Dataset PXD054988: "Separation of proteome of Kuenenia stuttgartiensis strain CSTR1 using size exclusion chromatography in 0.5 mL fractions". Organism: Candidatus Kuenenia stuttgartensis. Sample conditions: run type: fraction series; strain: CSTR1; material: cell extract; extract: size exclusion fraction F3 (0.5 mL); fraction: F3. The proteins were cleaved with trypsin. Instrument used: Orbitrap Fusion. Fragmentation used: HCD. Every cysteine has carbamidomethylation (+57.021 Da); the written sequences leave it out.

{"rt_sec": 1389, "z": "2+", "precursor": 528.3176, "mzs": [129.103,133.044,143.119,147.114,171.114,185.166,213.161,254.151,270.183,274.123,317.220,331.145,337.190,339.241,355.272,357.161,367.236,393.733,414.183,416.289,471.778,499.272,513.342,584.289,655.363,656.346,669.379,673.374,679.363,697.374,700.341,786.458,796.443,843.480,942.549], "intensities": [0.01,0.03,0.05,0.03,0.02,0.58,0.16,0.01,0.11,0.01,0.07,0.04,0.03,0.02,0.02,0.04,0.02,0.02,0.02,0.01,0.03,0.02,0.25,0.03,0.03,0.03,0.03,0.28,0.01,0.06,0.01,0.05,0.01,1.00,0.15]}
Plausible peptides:
* IVGICPVGIK | secure
Monoisotopic mass: 1054.6209 Da
Intensity explained: 93%
Bonds covered: 9 of 9
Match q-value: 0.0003
Source protein: Uncharacterized protein (KsCSTR_32160, Q1Q4S1)
Position in protein: 10-19
Species: Kuenenia stuttgartiensis
Order not fixed by the main ion series: none
Matched peaks: y1-H2O 129.103, Imm-C(cam) 133.044, int. GI-CO 143.119, y1 147.114, int. GI 171.114, a2 185.166, b2 213.161, int. PVG 254.151, b3 270.183, int. IC 274.123, y3 317.220, int. GIC 331.145, y6++ 337.190, int. CPV 357.161, int. PVGI 367.236, y7++ 393.733, int. CPVG 414.183, y4 416.289, y9++ 471.778, y5 513.342, y6-NH3 656.346, y6 673.374, y7 786.458, b8 796.443, y8 843.480, y9 942.549